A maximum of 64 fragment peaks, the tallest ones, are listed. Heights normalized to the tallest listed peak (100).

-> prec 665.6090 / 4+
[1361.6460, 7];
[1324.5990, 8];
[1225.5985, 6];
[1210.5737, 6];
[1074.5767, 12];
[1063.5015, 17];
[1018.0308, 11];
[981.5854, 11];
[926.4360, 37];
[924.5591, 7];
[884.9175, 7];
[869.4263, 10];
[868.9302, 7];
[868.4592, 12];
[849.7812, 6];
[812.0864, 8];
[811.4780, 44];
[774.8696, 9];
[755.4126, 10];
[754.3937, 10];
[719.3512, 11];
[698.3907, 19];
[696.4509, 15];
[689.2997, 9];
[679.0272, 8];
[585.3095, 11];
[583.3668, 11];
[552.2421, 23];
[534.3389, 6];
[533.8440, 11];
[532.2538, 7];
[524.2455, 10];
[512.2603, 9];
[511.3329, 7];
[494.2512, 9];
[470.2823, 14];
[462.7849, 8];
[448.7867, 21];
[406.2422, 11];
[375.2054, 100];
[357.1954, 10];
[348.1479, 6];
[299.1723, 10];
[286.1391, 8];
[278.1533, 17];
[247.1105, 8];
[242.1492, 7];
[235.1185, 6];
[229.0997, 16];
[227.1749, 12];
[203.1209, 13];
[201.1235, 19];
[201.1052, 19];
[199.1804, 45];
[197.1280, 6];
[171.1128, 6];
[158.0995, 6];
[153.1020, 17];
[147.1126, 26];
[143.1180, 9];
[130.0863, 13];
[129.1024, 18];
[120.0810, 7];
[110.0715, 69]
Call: ILQRGKDIGLQINFHGDELHPMK
How sure: very high, 99%
Modifications: none
Precursor mass error: +0.2 ppm
Intensity explained: 72%
Bonds covered: 18 of 22
Species: Homo sapiens
Precursor neutral mass: 2658.407 Da
Marked peaks:
147.1126: y1
278.1533: y2
375.2054: y3
512.2603: y4
754.3937: y6
869.4263: y7
926.4360: y8
1063.5015: y9
532.2538: y9++
1210.5737: y10
1324.5990: y11
719.3512: y12++
227.1749: b2
511.3329: b4
696.4509: b6
811.4780: b7
406.2422: b7++
924.5591: b8
462.7849: b8++
981.5854: b9
1018.0308: b18++
679.0272: b18+++
1074.5767: b19++
129.1024: y1-H2O
130.0863: y1-NH3
357.1954: y3-H2O
494.2512: y4-H2O
774.8696: y13-NH3++
199.1804: a2
143.1180: int. IG-CO
171.1128: int. IG
201.1052: int. PM-CO
229.0997: int. PM
235.1185: int. HP
242.1492: int. LQ
286.1391: int. DIG
299.1723: int. GLQ
470.2823: int. QRGK
110.0715: immonium H
120.0810: immonium F

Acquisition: Sample origin: Homo sapiens. Digestion was done with trypsin. Fragmentation method: HCD.